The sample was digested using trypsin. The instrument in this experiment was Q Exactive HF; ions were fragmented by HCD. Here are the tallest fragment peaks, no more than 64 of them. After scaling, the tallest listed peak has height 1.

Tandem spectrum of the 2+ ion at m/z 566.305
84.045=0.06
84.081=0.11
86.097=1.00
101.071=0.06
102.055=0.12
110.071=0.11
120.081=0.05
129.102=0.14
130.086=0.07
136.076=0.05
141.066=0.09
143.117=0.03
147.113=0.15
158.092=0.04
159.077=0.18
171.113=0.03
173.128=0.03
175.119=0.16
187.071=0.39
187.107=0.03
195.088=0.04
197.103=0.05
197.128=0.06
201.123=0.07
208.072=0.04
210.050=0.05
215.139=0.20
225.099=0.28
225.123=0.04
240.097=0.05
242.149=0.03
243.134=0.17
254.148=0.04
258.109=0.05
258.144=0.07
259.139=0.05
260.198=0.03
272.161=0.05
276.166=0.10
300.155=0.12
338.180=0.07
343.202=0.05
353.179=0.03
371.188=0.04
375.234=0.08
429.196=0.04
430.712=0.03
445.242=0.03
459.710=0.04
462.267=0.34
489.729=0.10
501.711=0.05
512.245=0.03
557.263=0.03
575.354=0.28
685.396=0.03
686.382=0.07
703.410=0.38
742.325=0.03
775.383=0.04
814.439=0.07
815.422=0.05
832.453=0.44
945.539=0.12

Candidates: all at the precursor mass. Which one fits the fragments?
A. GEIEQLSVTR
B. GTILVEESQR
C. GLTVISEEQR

The answer is A. Matched b and y ion counts: 12 for A, 3 for B and 3 for C.

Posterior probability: 99%
Identified fragments: imm E-H2O 84.045, imm L/I 86.097, imm Q 101.071, imm E 102.055, y1-NH3 158.092, a2 159.077, int(LS-CO) 173.128, y1 175.119, b2 187.071, int(SV) 187.107, int(LS) 201.123, int(EI-CO) 215.139, int(EI-H2O) 225.123, int(EQ-H2O) 240.097, int(QL) 242.149, int(EI) 243.134, int(EQ) 258.109, y2-NH3 259.139, a3 272.161, y2 276.166, b3 300.155, y6-H2O++ 343.202, y3 375.234, b4 429.196, y4-NH3 445.242, y4 462.267, b5 557.263, y5 575.354, y6-H2O 685.396, y6-NH3 686.382, y6 703.410, y7-H2O 814.439, y7-NH3 815.422, y7 832.453, y8 945.539